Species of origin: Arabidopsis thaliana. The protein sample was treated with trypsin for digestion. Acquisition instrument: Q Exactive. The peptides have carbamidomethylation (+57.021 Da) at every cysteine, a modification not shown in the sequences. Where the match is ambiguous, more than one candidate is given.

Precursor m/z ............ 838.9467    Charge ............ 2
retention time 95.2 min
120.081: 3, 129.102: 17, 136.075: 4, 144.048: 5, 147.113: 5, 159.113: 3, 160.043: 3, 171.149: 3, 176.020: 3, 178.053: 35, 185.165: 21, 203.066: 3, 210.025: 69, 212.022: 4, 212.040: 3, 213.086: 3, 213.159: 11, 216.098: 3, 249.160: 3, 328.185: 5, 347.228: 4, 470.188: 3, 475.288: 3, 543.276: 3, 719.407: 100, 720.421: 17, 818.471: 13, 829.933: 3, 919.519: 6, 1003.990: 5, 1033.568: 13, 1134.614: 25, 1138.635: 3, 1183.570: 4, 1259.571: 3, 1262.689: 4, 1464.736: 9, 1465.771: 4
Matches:
1) LVDSQTNTVPFQSLK (confidence 99%)
Elemental formula: C74H121N19O25
Precursor error: +0.4 ppm
Share of listed intensity explained: 58%
Backbone bonds with an ion: 10 of 14
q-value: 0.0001
Precursor neutral mass: 1675.879 Da
Order not shown by the fragments: L1-V2, S4-Q5, P10-F11, S13-L14
Annotated peaks:
y1 147.113
y3 347.228
y4 475.288
y6 719.407
y7 818.471
y8 919.519
y9 1033.568
y10 1134.614
y13 1464.736
b2 213.159
b3 328.185
b5 543.276
y1-H2O 129.102
a2 185.165
prec-H2O^2+ 829.933
internal DS 203.066
internal SQ 216.098
F immonium 120.081